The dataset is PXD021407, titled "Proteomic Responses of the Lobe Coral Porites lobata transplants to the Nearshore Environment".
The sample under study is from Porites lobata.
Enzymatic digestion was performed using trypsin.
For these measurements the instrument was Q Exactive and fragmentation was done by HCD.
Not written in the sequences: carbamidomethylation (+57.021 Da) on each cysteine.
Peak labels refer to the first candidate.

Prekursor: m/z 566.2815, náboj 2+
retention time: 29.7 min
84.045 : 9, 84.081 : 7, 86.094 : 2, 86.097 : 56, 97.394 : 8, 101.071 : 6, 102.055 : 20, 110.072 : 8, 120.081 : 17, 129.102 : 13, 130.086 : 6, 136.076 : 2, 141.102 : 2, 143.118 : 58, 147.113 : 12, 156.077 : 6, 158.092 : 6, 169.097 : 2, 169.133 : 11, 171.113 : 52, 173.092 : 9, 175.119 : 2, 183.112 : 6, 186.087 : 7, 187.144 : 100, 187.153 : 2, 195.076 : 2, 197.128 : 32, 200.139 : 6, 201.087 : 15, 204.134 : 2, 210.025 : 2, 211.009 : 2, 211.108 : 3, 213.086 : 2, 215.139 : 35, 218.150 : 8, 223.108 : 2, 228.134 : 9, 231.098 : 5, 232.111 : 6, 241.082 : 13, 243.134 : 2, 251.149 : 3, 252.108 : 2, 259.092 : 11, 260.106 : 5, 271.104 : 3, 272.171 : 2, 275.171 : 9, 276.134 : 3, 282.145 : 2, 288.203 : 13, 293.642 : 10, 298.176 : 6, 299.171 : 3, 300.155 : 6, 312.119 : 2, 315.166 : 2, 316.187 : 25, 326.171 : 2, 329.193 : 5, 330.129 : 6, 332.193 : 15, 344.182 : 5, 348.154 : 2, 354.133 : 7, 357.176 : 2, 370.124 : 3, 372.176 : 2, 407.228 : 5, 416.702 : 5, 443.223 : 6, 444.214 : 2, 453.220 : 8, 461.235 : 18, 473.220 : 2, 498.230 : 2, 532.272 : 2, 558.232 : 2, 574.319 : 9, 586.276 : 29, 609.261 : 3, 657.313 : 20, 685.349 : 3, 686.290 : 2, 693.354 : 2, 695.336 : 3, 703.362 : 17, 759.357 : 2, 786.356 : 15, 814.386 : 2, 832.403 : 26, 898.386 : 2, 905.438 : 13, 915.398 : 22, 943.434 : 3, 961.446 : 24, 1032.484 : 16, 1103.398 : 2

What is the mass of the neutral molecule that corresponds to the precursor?
Computed: 1130.548 Da. Method: (m/z − 1.00728) × 2.

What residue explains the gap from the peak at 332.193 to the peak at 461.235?
The peaks are 129.042 apart, matching glutamate (E) with residue mass 129.043.

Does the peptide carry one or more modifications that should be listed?
No modifications to list.

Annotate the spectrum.
143.12 is a2 | 86.10 is imm. L/I | 171.11 is b2 | 832.40 is y7 | 961.45 is y8 | 102.06 is imm. E | 461.24 is y4 | 703.36 is y6 | 1032.48 is y9 | 332.19 is y3 | 129.10 is y1-H2O | 147.11 is y1 | 574.32 is y5 | 84.05 is imm. E-H2O | 218.15 is y2 | 84.08 is imm. K-NH3 | 300.16 is b3 | 330.13 is internal-AEE | 130.09 is y1-NH3 | 200.14 is y2-H2O | 443.22 is y4-H2O | 416.70 is y7++ | 685.35 is y6-H2O | 943.43 is y8-H2O | 357.18 is internal-LEN | 814.39 is y7-H2O | 315.17 is y3-NH3 | 312.12 is internal-AEE-H2O | 282.15 is b3-H2O | 372.18 is internal-EEL

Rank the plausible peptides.
VAEEELENAK, 99%